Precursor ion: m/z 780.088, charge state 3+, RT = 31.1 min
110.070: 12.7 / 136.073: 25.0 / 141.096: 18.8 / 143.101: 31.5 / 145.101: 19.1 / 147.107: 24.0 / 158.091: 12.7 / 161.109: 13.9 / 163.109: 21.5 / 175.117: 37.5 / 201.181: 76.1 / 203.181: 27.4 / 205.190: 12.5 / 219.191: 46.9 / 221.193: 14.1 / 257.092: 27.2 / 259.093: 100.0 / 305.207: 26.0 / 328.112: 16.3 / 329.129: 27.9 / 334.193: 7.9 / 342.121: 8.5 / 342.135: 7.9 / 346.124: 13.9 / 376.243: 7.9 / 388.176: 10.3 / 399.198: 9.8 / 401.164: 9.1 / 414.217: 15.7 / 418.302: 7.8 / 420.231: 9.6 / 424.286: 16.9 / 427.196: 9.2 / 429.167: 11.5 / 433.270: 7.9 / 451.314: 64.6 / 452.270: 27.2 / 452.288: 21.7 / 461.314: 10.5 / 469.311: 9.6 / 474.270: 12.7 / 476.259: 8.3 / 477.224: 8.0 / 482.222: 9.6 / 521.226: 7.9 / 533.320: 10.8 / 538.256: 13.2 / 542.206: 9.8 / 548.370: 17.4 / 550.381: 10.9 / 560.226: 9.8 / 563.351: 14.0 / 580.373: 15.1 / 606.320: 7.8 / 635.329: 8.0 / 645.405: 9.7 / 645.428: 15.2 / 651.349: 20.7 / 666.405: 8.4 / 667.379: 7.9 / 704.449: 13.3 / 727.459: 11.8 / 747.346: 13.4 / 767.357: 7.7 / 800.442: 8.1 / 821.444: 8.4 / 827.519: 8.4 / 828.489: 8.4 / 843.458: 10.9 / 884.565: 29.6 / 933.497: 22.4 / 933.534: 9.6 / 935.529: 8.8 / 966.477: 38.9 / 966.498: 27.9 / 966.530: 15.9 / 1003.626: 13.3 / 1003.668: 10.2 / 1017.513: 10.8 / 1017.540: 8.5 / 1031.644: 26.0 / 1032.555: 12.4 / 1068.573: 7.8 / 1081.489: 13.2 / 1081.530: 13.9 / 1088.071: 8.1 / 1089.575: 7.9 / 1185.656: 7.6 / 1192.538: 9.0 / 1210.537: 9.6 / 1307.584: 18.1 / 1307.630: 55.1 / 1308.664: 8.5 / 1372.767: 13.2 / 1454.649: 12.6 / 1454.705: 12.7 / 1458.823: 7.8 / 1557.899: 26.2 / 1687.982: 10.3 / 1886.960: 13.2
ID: [iTRAQ8plex]-FK[iTRAQ8plex]FPEN[Deamidated]SVELYAER (prob. 99%)
Mods: an iTRAQ 8-plex tag on the N-terminus, an iTRAQ 8-plex tag on K2 and deamidation on N6 | Matched intensity: 22%
Interpreted peaks: {"y11": 1307.630, "y1": 175.117, "b2": 884.565, "y8": 966.498, "b3": 1031.644, "imm(Y)": 136.073, "b1": 452.288, "y5": 651.349, "a1": 424.286, "y9": 1081.530, "b6": 1372.767, "y13": 1886.960, "y4": 538.256, "y1-NH3": 158.091, "y12": 1454.705, "a3": 1003.668, "y10": 1210.537, "y10-H2O": 1192.538, "y4-NH3": 521.226}

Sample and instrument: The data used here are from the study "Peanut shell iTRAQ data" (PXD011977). This sample is of Arachis hypogaea origin. The sample: run type: fraction series; material: shell; extract: high-pH reversed-phase peptide fraction; itraq channels: mixed treatment conditions. Digestion: trypsin. Data acquired on TripleTOF 5600.